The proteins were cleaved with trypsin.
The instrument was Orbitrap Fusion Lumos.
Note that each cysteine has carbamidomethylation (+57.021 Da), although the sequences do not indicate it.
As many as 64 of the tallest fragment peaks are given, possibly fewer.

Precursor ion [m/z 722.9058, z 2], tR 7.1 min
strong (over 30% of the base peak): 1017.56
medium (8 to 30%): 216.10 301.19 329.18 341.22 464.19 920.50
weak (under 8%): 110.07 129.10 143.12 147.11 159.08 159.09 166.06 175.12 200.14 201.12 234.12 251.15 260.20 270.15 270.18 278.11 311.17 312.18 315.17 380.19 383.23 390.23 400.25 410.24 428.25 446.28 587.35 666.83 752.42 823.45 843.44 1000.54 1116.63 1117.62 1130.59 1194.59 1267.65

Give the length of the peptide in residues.
It has 14 residues.

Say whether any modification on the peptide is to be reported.
None to report.

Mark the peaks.
110.07 is immonium H, 159.08 is b2, 175.12 is y1, 216.10 is b3, 251.15 is int LH, 270.18 is int GIV, 301.19 is a4, 311.17 is b4-H2O, 312.18 is y2, 329.18 is b4, 400.25 is a5, 410.24 is b5-H2O, 428.25 is b5, 752.42 is y6, 823.45 is y7, 920.50 is y8, 1017.56 is y9, 1116.63 is y10

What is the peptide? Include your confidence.
TGGIVPPAAQQLHR (99%)

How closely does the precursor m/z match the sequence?
Calculation gives m/z 722.9046, hence an error of +1.7 ppm.

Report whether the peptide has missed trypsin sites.
The peptide contains none.

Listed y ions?
y1, y2, y6, y7, y8, y9 and y10.